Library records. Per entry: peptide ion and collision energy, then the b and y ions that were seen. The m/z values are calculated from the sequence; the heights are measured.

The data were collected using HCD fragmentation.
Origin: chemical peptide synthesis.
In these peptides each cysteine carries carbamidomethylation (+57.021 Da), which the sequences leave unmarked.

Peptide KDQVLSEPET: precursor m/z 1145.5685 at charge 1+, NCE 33
244.129 260 b2
249.108 30 y2
346.161 380 y3
372.188 210 b3
471.256 400 b4
475.203 20 y4
584.340 549 b5
671.372 220 b6
675.320 20 y6
800.415 999 b7
897.468 40 b8
1026.510 90 b9

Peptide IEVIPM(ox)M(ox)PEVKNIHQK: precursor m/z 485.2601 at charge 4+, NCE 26
147.113 40 y1
243.134 440 b2
275.171 40 y2
342.202 230 b3
364.877 70 y9+++
412.230 50 y3
433.764 80 y7++
455.286 110 b4
495.251 999 y12+++
498.285 10 y8++
532.946 120 y13+++
546.812 579 y9++
552.339 50 b5
620.329 190 y10++
639.357 60 y5
693.847 70 y11++
699.375 70 b6
742.373 949 y12++
798.915 50 y13++
866.521 40 y7
995.563 10 y8
1092.616 10 y9

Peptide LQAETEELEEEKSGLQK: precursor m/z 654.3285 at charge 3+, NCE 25
147.113 10 y1
242.150 300 b2
313.187 50 b3
442.230 10 b4
532.309 20 y5
580.812 20 y10++
645.333 30 y11++
660.404 10 y6
709.854 30 y12++
760.378 110 y13++
789.446 10 y7
824.899 130 y14++
860.418 999 y15++
918.489 20 y8
924.447 60 y16++
1047.532 20 y9
1160.616 10 y10

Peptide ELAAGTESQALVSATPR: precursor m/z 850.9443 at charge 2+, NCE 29
243.134 360 b2
272.172 430 y2
314.171 380 b3
373.219 270 y3
385.208 90 b4
444.257 150 y4
531.289 999 y5
630.357 539 y6
729.881 50 y15++
743.441 519 y7
814.478 470 y8
887.411 60 b9
942.537 320 y9
958.448 90 b10
1029.569 799 y10
1071.532 60 b11
1158.611 460 y11
1259.659 310 y12
1316.680 879 y13
1387.718 340 y14
1458.755 180 y15

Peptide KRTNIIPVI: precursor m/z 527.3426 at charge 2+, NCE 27
132.102 40 y1
231.170 30 y2
307.193 20 b5++
328.223 599 y3
363.735 100 b6++
412.261 190 b7++
441.307 20 y4
461.795 250 b8++
613.378 100 b5
726.462 999 b6
922.583 80 b8

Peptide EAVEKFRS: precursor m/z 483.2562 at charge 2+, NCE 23
201.087 460 b2
262.151 100 y2
269.161 30 y4++
300.155 200 b3
333.682 100 y5++
383.216 999 y6++
409.219 450 y3
418.735 589 y7++
429.198 150 b4
430.735 340 b7++
537.314 569 y4
666.357 929 y5
704.361 40 b6
765.425 370 y6
836.462 30 y7

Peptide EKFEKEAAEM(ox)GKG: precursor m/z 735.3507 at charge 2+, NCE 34
204.134 434 y2
258.145 434 b2
261.156 603 y3
405.213 999 b3
408.191 509 y4
468.726 75 y9++
533.248 94 y10++
534.256 339 b4
537.234 245 y5
606.782 320 y11++
608.271 264 y6
633.787 57 b11++
662.351 151 b5
670.829 226 y12++
679.308 396 y7
697.835 151 b12++
791.393 113 b6
808.351 471 y8
862.430 132 b7
933.468 151 b8
936.445 509 y9
1062.510 283 b9
1065.488 320 y10
1209.546 94 b10
1212.557 452 y11
1266.567 75 b11

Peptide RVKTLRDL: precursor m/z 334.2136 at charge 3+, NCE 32
132.102 60 y1
243.163 120 b4++
247.129 20 y2
256.177 460 b2
377.756 60 b6++
384.272 659 b3
403.230 919 y3
435.269 80 b7++
485.319 40 b4
516.314 999 y4
598.404 30 b5
617.362 569 y5
745.457 30 y6

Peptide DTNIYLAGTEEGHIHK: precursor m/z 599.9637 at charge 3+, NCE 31
147.113 270 y1
217.082 440 b2
284.172 370 y2
331.125 719 b3
397.256 140 y3
425.214 30 y7++
444.209 280 b4
475.738 110 y8++
504.249 440 y9++
534.315 40 y4
539.767 999 y10++
591.336 290 y5
596.309 729 y11++
607.272 30 b5
677.841 939 y12++
720.379 270 y6
734.383 190 y13++
791.393 190 b7
849.421 290 y7
950.469 280 y8
1007.490 799 y9
1078.528 999 y10
1191.612 210 y11
1354.675 90 y12

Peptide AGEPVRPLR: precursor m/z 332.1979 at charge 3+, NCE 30
129.066 90 b2
175.119 180 y1
271.182 60 y4++
320.716 60 y5++
369.243 999 y6++
385.256 170 y3
433.764 140 y7++
462.275 969 y8++

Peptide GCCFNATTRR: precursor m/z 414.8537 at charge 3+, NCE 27
175.119 30 y1
218.059 70 b2
302.680 20 y5++
359.701 60 y6++
433.236 240 y7++
513.251 999 y8++

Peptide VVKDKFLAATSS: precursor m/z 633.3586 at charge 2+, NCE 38
106.050 260 y1
193.082 999 y2
199.144 400 b2
294.130 160 y3
327.239 20 b3
365.167 20 y4
415.760 40 b7++
442.266 180 b4
451.279 20 b8++
486.797 20 b9++
534.290 20 y10++
537.321 20 b10++
549.288 10 y6
570.361 70 b5
717.429 90 b6
824.451 30 y8
830.513 120 b7
901.551 100 b8
939.478 40 y9
972.588 110 b9
1067.573 90 y10
1073.635 30 b10

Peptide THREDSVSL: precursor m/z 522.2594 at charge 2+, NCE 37
110.071 90 Imm-H
132.102 699 y1
219.134 919 y2
239.114 170 b2
320.146 380 b5++
363.662 569 b6++
395.215 80 b3
413.196 110 b7++
456.712 80 b8++
639.284 829 b5
726.317 999 b6
805.405 100 y7
825.385 350 b7
912.417 70 b8

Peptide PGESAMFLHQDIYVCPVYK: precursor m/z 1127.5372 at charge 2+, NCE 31
147.113 100 y1
284.124 250 b3
310.176 649 y2
409.245 100 y3
506.297 999 y4
573.234 250 b6
663.811 200 b12++
666.328 649 y5
720.302 300 b7
745.343 100 b13++
765.396 100 y6
794.877 100 b14++
833.386 200 b8
874.892 100 b15++
928.460 100 y7
970.445 350 b9
1098.504 100 b10
1213.531 250 b11
1284.629 100 y10
1326.615 100 b12
1421.688 200 y11
1489.678 100 b13
1534.772 100 y12
1588.746 150 b14